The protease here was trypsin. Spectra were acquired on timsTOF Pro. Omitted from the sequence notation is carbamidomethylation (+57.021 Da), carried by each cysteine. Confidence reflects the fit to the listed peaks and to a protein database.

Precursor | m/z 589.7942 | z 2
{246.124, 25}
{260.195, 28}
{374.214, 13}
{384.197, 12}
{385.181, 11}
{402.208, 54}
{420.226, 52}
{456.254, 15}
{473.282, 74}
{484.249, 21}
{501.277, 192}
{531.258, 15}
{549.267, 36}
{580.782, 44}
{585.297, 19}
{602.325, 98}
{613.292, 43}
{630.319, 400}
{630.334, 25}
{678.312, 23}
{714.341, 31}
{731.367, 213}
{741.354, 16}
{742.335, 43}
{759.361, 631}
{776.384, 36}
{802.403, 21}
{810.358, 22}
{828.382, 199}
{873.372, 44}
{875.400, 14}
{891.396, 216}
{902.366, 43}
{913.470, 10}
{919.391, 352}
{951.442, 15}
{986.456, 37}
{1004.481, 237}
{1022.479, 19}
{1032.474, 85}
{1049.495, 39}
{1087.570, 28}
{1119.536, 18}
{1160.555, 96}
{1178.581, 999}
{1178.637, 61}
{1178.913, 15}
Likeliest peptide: RASSVEECIK
Estimated confidence: confident
Modifications: only the fixed ones
Order not shown by the fragments: none
Annotated peaks: 260.195 y2, 374.214 a4, 384.197 b4-H2O, 385.181 b4-NH3, 402.208 b4, 420.226 y3, 473.282 a5, 484.249 b5-NH3, 501.277 b5, 531.258 y4-H2O, 549.267 y4, 580.782 parent-H2O++, 602.325 a6, 613.292 b6-NH3, 630.319 b6, 678.312 y5, 731.367 a7, 741.354 b7-H2O, 742.335 b7-NH3, 759.361 b7, 891.396 a8, 902.366 b8-NH3, 919.391 b8, 951.442 y8, 1004.481 a9, 1022.479 y9, 1032.474 b9, 1178.581 parent